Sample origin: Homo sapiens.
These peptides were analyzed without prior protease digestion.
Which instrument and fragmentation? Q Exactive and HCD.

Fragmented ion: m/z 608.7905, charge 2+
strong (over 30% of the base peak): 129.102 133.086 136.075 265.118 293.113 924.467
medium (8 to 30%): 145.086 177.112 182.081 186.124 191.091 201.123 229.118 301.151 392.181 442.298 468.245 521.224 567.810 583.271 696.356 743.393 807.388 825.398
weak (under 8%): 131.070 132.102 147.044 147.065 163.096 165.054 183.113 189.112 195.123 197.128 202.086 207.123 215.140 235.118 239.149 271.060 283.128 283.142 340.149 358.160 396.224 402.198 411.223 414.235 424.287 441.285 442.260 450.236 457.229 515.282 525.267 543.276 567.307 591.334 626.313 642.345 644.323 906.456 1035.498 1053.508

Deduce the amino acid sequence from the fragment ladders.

A neutral mass of 1215.566 Da follows from the precursor at m/z 608.7905 with charge 2+.

The y series goes from the C-terminus, and its starting value is water plus a proton (19.018):
y1 182.081: +163.063 = Y
y2 283.128: +101.047 = T
y3 411.223: +128.095 = K
y4 468.245: +57.022 = G
y5 583.271: +115.026 = D
y6 696.356: +113.085 = L/I
y7 825.398: +129.042 = E
y8 924.467: +99.069 = V
y9 1053.508: +129.041 = E
How far from the last y ion to MH+? 163.07 = Y

The b ions, taken from the N-terminus, build up from a proton (1.007):
b2 293.113: +292.106 = tentatively E + Y, order unknown
b3 392.181: +99.068 = V
b4 521.224: +129.043 = E
b? 1035.498: +514.274 = a gap of unknown composition
From the last b ion to the whole peptide (MH+, less water): 163.07 = Y

YEVEIDGKTY matches; calculated mass 1215.566 Da. The ladders do not distinguish L from I.

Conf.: 99%
Assigned peaks: 136.075 -> Imm-Y, 182.081 -> y1, 186.124 -> internal GK, 201.123 -> internal EV-CO, 229.118 -> internal EV, 265.118 -> a2, 283.128 -> y2, 293.113 -> b2, 301.151 -> internal DGK, 340.149 -> internal EVE-H2O, 358.160 -> internal EVE, 392.181 -> b3, 402.198 -> internal DGKT, 411.223 -> y3, 414.235 -> internal IDGK, 450.236 -> y4-H2O, 457.229 -> internal VEID, 468.245 -> y4, 521.224 -> b4, 583.271 -> y5, 696.356 -> y6, 807.388 -> y7-H2O, 825.398 -> y7, 906.456 -> y8-H2O, 924.467 -> y8, 1035.498 -> b9, 1053.508 -> y9